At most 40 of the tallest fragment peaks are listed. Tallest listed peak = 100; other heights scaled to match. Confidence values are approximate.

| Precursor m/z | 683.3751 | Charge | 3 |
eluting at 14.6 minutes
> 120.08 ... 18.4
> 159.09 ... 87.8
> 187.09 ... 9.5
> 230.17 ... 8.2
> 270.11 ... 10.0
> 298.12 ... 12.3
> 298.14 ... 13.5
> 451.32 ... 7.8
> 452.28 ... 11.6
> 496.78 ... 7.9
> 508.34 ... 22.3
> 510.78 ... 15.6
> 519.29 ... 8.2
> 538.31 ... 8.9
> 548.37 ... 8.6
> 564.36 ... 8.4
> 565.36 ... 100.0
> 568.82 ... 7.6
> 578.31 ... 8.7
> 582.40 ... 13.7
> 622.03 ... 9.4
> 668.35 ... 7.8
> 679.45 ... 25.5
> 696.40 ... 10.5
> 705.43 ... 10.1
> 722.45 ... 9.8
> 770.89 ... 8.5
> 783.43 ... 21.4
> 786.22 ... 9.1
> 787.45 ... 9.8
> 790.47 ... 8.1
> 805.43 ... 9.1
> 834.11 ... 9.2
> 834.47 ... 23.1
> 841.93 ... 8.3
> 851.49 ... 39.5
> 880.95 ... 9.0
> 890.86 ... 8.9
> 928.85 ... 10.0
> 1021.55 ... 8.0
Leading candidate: [+304.2071]-FLR[+0.9840]EWVESMGGK[+304.2071]
Assignment confidence: 70%
Other possibilities: anything else (prob. 30%)
Observed mass: 2047.103 Da
Fragment ions: 451.32 y1, 508.34 y2, 696.40 y4, 783.43 y5, 452.28 b1, 565.36 b2, 722.45 b3, 851.49 b4, 519.29 b5(2+), 568.82 b6(2+), 770.89 b10(2+), 705.43 b3-17, 834.47 b4-17, 510.78 b5-17(2+), 668.35 b8-17(2+), 120.08 imm F, 159.09 imm W

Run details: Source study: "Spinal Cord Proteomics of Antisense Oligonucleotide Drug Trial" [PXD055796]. The sample was taken from Homo sapiens. The sample: run type: fraction series; material: spinal cord tissue; extract: high-pH reversed-phase peptide fraction; fraction: 23. The digesting enzyme was trypsin. Spectra were recorded on Orbitrap Astral using HCD fragmentation.